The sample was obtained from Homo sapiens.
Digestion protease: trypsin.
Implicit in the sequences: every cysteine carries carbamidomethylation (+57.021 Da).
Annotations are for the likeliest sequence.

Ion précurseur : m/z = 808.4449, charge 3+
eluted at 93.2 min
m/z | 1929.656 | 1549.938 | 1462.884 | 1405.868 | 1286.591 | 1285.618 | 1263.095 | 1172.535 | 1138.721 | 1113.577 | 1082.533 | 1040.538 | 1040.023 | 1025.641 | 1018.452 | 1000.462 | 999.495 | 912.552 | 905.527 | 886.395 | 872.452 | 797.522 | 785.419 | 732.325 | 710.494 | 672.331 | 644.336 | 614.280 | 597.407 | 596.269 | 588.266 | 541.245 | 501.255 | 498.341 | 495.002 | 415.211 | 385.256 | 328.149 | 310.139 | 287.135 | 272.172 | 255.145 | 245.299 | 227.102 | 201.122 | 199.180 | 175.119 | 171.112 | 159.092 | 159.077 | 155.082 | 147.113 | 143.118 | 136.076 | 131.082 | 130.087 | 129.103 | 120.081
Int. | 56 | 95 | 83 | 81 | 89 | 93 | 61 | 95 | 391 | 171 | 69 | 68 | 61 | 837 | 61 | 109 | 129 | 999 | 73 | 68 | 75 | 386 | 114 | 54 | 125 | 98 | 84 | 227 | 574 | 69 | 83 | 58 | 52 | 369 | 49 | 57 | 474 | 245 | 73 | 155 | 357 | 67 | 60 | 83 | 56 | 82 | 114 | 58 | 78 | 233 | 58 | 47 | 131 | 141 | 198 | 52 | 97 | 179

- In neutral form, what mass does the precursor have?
  The value is 2422.313 Da, the product of (m/z − 1.00728) and 3.

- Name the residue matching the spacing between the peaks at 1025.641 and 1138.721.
  A residue mass of 113.084, that of leucine or isoleucine (L/I), matches the observed gap of 113.080.

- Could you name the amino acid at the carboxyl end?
  Arginine, R.

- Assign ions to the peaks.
  m/z 175.119: y1
m/z 272.172: y2
m/z 385.256: y3
m/z 498.341: y4
m/z 597.407: y5
m/z 710.494: y6
m/z 797.522: y7
m/z 912.552: y8
m/z 1025.641: y9
m/z 1138.721: y10
m/z 1405.868: y13
m/z 1549.938: y15
m/z 905.527: y17^2
m/z 159.077: b2
m/z 287.135: b3
m/z 614.280: b6
m/z 1018.452: b10
m/z 1172.535: b12
m/z 1285.618: b13
m/z 255.145: y2-17
m/z 596.269: b6-18
m/z 131.082: a2
m/z 143.118: int. GL-28
m/z 155.082: int. GP
m/z 171.112: int. GL
m/z 201.122: int. SL
m/z 227.102: int. PE
m/z 310.139: int. PET-18
m/z 328.149: int. PET
m/z 588.266: int. PETPY
m/z 136.076: Imm-Y

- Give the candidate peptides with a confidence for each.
  SAQPETPYSGPGLLIDSLVLLPR
Match probability: 99%
Competing matches: none

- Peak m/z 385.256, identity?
  m/z 385.256: y3, the last 3 residues (LPR), charge 1+.

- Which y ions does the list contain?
  y1, y2, y3, y4, y5, y6, y7, y8, y9, y10, y13, y15 and y17.

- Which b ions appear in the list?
  b2, b3, b6, b10, b12 and b13.